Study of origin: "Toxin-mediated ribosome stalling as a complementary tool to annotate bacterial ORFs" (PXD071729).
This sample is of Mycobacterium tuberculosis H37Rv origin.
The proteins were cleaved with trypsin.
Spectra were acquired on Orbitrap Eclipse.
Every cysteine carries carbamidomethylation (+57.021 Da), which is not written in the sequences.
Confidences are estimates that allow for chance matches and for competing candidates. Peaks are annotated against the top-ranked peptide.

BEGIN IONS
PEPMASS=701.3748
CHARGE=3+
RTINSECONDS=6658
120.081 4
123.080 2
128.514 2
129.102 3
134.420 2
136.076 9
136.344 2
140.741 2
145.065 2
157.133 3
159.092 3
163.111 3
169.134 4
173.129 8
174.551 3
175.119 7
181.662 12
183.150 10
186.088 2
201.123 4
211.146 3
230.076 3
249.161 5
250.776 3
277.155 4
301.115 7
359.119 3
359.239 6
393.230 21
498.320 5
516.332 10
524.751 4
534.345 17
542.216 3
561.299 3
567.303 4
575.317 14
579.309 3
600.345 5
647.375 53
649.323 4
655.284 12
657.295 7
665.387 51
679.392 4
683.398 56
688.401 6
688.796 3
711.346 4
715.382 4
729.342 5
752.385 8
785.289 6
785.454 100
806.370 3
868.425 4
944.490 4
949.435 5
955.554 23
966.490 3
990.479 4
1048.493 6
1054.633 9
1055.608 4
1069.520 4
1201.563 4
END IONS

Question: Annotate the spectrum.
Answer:
* 175.119 = y1+ +R
* 359.239 = y3+ +LA
* 575.317 = y5+ +TD
* 688.401 = y6+ +I
* 785.454 = y7+ +P
* 393.230 = y7++
* 955.554 = y9+ +GI
* 1054.633 = y10+ +V
* 186.088 = b2+ +AN
* 301.115 = b3+ +D
* 729.342 = b7+
* 949.435 = b9+ +YG
* 1048.493 = b10+ +V
* 136.076 = Y immonium

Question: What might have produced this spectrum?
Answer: ANDVDTIYGVVGIPITDLAR
How sure: confident, 99%

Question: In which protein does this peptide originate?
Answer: Probable oxalyl-CoA decarboxylase OxcA (oxcA, O53639), residues 25 to 44.

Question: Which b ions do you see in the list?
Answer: b2, b3, b7, b9 and b10.

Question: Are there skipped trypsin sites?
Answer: No, none.